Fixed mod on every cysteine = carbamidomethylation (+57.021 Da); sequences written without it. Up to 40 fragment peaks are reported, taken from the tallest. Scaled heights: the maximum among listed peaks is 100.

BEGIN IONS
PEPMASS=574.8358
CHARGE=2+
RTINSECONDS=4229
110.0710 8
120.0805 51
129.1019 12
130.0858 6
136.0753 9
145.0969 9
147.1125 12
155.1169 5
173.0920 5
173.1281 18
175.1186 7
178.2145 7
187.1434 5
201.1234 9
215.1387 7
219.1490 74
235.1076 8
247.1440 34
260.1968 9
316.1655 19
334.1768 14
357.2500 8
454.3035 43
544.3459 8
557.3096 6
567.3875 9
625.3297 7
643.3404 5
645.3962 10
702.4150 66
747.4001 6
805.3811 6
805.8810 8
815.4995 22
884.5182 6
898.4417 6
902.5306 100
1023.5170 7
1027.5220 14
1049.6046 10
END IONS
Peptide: VFSLGTGQVIK
Match probability: 0.99
PTMs: none
Elemental formula: C53H89N13O15
Theoretical neutral mass: 1147.6601 Da
Precursor error: -2.7 ppm
Matched intensity: 72%
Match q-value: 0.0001
Source protein: Peptidyl-prolyl cis-trans isomerase FKBP2 (FKBP2, P26885)
Position in protein: 77-87
Species: Homo sapiens
Neutral mass: 1147.657 Da
What each peak is: 120.0805 (F immonium); 129.1019 (y1-H2O); 130.0858 (y1-NH3); 147.1125 (y1); 173.1281 (internal SL-CO); 201.1234 (internal SL); 219.1490 (a2); 235.1076 (internal FS); 247.1440 (b2); 260.1968 (y2); 316.1655 (b3-H2O); 334.1768 (b3); 544.3459 (y5); 645.3962 (y6); 702.4150 (y7); 815.4995 (y8); 884.5182 (y9-H2O); 902.5306 (y9); 1049.6046 (y10)

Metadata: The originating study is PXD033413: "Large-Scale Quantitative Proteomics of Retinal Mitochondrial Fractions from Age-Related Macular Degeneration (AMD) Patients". Origin (species): Homo sapiens. Sample conditions: material: retinal pigment epithelium, organelle-enriched fraction; clinical group: no AMD (Minnesota Grading System stage 1). The protease used was trypsin. MS used: Orbitrap Fusion Lumos.